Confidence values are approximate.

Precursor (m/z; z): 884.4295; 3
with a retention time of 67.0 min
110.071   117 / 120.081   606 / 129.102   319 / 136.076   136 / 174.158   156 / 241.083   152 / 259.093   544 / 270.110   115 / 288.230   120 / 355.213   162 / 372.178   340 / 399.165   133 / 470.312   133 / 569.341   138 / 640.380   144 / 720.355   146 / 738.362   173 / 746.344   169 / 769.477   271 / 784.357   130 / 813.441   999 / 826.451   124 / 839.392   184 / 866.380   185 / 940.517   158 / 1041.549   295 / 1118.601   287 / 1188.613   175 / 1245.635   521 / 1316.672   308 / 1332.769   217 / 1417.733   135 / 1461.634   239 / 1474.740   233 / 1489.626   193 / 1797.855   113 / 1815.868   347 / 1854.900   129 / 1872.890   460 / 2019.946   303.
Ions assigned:
110.071: immonium H
120.081: immonium F
129.102: y1-H2O
241.083: b2-H2O
259.093: b2
270.110: internal GPD
355.213: y3
372.178: b3
569.341: y5
640.380: y6
826.451: y7
940.517: y8
1041.549: y9
1188.613: y10
1245.635: y11
1316.672: y12
1417.733: y13
1474.740: y14
1797.855: y17-H2O
1815.868: y17
1854.900: y18-H2O
1872.890: y18
2019.946: y19
Top hit: EEILFFGPDEGTAGFTNWATLHAK [99%]
Modified residues: none | Elemental formula: C123H175N29O37 | Calculated monoisotopic mass: 2650.2704 Da | Backbone bonds with an ion: 16 of 23

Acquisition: Digestion: trypsin.